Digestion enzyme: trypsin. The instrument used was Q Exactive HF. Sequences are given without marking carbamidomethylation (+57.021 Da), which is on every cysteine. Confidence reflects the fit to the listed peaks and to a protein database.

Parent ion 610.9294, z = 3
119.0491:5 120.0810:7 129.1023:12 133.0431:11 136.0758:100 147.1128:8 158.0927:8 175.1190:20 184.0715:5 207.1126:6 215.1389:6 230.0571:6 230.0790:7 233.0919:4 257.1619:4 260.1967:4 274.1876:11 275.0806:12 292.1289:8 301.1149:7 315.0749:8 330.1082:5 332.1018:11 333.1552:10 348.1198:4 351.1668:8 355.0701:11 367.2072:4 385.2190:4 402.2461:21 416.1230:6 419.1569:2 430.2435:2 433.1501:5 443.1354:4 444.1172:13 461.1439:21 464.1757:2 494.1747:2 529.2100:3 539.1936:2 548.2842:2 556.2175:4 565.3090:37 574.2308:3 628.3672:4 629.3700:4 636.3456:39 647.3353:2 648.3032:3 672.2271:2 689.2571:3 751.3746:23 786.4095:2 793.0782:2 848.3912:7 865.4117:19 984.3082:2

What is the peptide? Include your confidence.
CNGEIDNYNDAYQVR (0.99)

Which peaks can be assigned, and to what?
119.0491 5 ?
120.0810 7 ?
129.1023 12 ?
133.0431 11 a1
136.0758 100 imm(Y)
147.1128 8 ?
158.0927 8 y1-NH3
175.1190 20 y1
184.0715 5 ?
207.1126 6 ?
215.1389 6 ?
230.0571 6 ?
230.0790 7 internal DN
233.0919 4 ?
257.1619 4 y2-NH3
260.1967 4 ?
274.1876 11 y2
275.0806 12 b2
292.1289 8 internal YQ
301.1149 7 internal NGE
315.0749 8 b3-NH3
330.1082 5 ?
332.1018 11 b3
333.1552 10 ?
348.1198 4 ?
351.1668 8 ?
355.0701 11 ?
367.2072 4 ?
385.2190 4 y3-NH3
402.2461 21 y3
416.1230 6 ?
419.1569 2 ?
430.2435 2 ?
433.1501 5 a4
443.1354 4 b4-H2O
444.1172 13 b4-NH3
461.1439 21 b4
464.1757 2 internal YNDA
494.1747 2 ?
529.2100 3 ?
539.1936 2 ?
548.2842 2 y4-NH3
556.2175 4 b5-H2O
565.3090 37 y4
574.2308 3 b5
628.3672 4 ?
629.3700 4 ?
636.3456 39 y5
647.3353 2 ?
648.3032 3 ?
672.2271 2 b6-NH3
689.2571 3 b6
751.3746 23 y6
786.4095 2 ?
793.0782 2 ?
848.3912 7 y7-NH3
865.4117 19 y7
984.3082 2 ?

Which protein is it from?
Pancreatic alpha-amylase 2a5 (Amy2a5, P00688), residues 156 to 170 (other genes whose proteins hold it: 2).

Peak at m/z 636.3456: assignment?
The ion observed at m/z 636.3456 is y5. It represents the last 5 residues (AYQVR), charge 1+.